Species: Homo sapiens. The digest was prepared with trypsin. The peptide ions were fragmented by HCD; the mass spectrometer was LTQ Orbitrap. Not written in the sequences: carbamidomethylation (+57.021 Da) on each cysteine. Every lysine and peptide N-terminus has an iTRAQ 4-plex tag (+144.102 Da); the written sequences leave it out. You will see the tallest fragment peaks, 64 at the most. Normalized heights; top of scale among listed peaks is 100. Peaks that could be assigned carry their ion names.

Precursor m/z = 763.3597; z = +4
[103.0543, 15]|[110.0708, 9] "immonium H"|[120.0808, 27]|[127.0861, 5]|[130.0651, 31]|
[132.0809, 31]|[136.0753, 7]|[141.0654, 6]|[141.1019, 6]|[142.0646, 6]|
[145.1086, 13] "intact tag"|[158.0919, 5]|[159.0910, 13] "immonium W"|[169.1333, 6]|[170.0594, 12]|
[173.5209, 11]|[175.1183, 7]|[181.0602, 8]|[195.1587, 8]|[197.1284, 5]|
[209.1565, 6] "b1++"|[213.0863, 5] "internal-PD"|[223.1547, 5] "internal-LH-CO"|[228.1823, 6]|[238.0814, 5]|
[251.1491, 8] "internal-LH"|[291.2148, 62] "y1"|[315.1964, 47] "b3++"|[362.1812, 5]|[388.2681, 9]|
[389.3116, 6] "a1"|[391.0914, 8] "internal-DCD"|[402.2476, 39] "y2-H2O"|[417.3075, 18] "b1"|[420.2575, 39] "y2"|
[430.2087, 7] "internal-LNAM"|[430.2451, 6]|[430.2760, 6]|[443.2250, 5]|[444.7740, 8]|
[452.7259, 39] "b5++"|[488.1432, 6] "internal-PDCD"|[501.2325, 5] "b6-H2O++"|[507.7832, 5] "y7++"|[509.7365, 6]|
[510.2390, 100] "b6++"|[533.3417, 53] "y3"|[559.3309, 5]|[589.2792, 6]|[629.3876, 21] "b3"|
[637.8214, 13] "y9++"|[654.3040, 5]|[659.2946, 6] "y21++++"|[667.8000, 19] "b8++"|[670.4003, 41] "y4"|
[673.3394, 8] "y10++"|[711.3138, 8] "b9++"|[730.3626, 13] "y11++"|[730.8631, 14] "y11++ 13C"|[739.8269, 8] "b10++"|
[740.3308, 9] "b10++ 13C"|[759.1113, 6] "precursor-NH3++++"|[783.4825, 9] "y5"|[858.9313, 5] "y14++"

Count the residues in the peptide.
Residue count: 22.

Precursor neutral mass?
A neutral mass of 3049.410 Da follows from (m/z − 1.00728) × 4.

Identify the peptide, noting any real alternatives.
#1 KPDCDDWESGLNAMECALHLEK | 99%